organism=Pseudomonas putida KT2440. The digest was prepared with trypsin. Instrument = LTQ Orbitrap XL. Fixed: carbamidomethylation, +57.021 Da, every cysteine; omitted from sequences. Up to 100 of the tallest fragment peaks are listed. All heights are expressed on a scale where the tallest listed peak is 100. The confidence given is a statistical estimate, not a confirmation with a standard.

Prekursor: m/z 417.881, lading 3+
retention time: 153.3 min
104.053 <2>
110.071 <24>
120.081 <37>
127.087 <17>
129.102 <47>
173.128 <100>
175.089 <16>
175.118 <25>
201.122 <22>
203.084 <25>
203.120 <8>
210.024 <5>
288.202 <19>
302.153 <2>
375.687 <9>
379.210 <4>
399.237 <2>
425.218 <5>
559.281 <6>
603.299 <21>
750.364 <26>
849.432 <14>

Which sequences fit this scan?
SLAMVFSHGFR - near certain

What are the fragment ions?
* 104.053 = immonium M
* 110.071 = immonium H
* 120.081 = immonium F
* 173.128 = a2+
* 175.089 = int(AM-CO)
* 175.118 = y1+
* 201.122 = b2+
* 203.084 = int(AM)
* 302.153 = y5++
* 375.687 = y6++
* 379.210 = y3+
* 425.218 = y7++
* 603.299 = y5+
* 750.364 = y6+
* 849.432 = y7+

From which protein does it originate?
NADH-quinone oxidoreductase subunit I (nuoI, Q88FH0), residues 18 to 28.